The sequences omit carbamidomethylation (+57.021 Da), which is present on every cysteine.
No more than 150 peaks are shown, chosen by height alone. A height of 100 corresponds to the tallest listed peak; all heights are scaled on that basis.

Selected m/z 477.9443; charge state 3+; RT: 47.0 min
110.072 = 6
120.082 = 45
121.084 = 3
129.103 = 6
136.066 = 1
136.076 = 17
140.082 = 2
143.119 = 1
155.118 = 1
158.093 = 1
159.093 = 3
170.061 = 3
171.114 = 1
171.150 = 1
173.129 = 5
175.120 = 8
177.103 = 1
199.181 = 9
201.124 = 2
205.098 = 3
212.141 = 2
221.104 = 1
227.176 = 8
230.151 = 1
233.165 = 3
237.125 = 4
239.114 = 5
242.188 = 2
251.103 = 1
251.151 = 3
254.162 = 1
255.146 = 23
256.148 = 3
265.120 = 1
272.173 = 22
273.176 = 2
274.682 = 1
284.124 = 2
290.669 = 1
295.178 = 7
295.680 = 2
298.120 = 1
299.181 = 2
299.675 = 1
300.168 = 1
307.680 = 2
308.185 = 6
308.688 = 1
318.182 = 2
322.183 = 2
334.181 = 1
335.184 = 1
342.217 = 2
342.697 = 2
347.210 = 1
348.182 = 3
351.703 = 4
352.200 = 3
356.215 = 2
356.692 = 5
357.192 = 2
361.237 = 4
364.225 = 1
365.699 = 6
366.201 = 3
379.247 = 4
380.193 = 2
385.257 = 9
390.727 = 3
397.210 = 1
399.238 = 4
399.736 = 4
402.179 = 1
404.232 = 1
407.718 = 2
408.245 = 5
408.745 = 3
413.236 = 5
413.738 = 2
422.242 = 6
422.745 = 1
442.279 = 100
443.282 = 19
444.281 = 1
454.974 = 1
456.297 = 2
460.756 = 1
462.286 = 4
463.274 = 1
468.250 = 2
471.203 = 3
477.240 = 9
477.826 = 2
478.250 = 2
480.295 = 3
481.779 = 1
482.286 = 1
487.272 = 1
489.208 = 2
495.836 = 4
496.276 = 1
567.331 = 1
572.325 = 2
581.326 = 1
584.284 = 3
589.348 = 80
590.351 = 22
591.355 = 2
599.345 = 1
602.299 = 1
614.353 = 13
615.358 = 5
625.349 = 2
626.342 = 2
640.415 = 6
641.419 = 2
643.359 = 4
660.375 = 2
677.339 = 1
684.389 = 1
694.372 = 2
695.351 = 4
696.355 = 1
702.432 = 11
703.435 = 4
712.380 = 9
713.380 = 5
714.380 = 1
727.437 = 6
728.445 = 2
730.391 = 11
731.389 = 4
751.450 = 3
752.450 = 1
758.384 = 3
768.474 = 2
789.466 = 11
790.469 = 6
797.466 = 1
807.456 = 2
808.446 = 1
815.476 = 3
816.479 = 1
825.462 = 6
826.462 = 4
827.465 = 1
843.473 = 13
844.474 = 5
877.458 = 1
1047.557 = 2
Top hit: KLHTYSLFGLPR
Probability correct: 0.99
Modifications: none
Theoretical neutral mass: 1430.8034 Da
Matched intensity: 74%
Cleavages seen: 10 of 11
Taxon: Homo sapiens
Measured neutral mass: 1430.811 Da
Order taken from the database: K1-L2
Peaks accounted for: 175.120 [y1+], 272.173 [y2+], 385.257 [y3+], 442.279 [y4+], 589.348 [y5+], 295.178 [y5++], 702.432 [y6+], 789.466 [y7+], 242.188 [b2+], 379.247 [b3+], 480.295 [b4+], 643.359 [b5+], 322.183 [b5++], 730.391 [b6+], 365.699 [b6++], 843.473 [b7+], 422.242 [b7++], 1047.557 [b9+], 158.093 [y1-NH3+], 254.162 [y2-H2O+], 255.146 [y2-NH3+], 572.325 [y5-NH3+], 468.250 [y8-NH3++], 361.237 [b3-H2O+], 462.286 [b4-H2O+], 625.349 [b5-H2O+], 712.380 [b6-H2O+], 356.692 [b6-H2O++], 825.462 [b7-H2O+], 413.236 [b7-H2O++], 815.476 [a7+], 143.119 [internal-GL-CO], 171.114 [internal-GL], 173.129 [internal-SL-CO], 177.103 [internal-FG-CO], 201.124 [internal-SL], 205.098 [internal-FG], 221.104 [internal-HT-H2O], 237.125 [internal-TY-CO], 239.114 [internal-HT], 251.103 [internal-YS], 251.151 [internal-LH], 265.120 [internal-TY], 318.182 [internal-LFG], 352.200 [internal-LHT], 402.179 [internal-HTY], 489.208 [internal-HTYS], 110.072 [Imm-H], 120.082 [Imm-F], 136.076 [Imm-Y], 121.084 [Imm-F isotope], 256.148 [y2-NH3+ isotope], 273.176 [y2+ isotope], 295.680 [y5++ isotope], 357.192 [b6-H2O++ isotope], 366.201 [b6++ isotope], 413.738 [b7-H2O++ isotope], 422.745 [b7++ isotope], 443.282 [y4+ isotope], 444.281 [y4+ 2nd isotope], 590.351 [y5+ isotope], 591.355 [y5+ 2nd isotope], 703.435 [y6+ isotope], 713.380 [b6-H2O+ isotope], 714.380 [b6-H2O+ 2nd isotope], 731.389 [b6+ isotope], 790.469 [y7+ isotope], 816.479 [a7+ isotope], 826.462 [b7-H2O+ isotope], 827.465 [b7-H2O+ 2nd isotope], 844.474 [b7+ isotope]

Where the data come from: The sample is from Homo sapiens. Fragmentation: HCD.